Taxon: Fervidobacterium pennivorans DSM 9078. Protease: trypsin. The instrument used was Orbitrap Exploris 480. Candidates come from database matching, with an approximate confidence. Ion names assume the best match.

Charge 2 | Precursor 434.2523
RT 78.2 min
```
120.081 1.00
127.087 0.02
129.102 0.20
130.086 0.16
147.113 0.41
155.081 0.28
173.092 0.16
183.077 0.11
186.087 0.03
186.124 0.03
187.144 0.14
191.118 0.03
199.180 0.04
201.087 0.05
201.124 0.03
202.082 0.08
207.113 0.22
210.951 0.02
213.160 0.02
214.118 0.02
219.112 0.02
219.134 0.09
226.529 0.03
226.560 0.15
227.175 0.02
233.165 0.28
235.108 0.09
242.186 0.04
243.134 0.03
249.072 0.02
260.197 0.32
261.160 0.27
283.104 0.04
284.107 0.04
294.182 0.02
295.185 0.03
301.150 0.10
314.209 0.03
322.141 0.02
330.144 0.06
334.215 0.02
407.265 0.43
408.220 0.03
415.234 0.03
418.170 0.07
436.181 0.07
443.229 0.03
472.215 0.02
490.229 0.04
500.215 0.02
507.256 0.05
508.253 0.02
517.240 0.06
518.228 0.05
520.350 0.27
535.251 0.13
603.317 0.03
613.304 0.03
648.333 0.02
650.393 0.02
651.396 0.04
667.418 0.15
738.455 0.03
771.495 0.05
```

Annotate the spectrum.
120.081: Imm-F
129.102: y1-H2O
130.086: y1-NH3
147.113: y1
173.092: a2
183.077: b2-H2O
191.118: AF-CO internal
201.087: b2
219.112: AF internal
233.165: FL-CO internal
242.186: y2-H2O
260.197: y2
261.160: FL internal
330.144: b3-H2O
334.215: y5^2+
407.265: y3
443.229: b4-H2O
520.350: y4
650.393: y5-NH3
667.418: y5
738.455: y6

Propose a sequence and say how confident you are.
EAFLFLK (firm)

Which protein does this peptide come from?
ABC-type sugar transport system, periplasmic component (Ferpe_0452, H9UAP9), residues 317 to 323.

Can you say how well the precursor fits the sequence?
Calculated m/z 434.2524 implies an error of -0.2 ppm.